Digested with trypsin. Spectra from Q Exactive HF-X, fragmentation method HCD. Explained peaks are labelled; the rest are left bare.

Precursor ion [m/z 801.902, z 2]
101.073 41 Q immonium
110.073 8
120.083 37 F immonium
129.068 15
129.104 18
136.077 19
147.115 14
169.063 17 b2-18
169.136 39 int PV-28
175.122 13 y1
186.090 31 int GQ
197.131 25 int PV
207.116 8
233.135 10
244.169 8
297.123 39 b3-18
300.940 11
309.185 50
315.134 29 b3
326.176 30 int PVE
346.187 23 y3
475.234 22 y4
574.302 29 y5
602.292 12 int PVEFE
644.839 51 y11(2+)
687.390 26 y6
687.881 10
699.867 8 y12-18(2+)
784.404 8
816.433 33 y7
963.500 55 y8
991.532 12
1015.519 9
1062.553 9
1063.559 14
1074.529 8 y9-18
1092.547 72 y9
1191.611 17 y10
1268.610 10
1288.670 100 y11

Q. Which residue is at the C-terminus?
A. Arginine [R].

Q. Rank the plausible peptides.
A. EGQPVEFEIVEGNR - 99%

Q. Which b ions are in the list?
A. b3.

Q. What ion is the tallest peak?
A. Assignment for m/z 1288.670: y11, i.e. the last 11 residues (PVEFEIVEGNR), charge 1+.

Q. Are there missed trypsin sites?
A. No, none.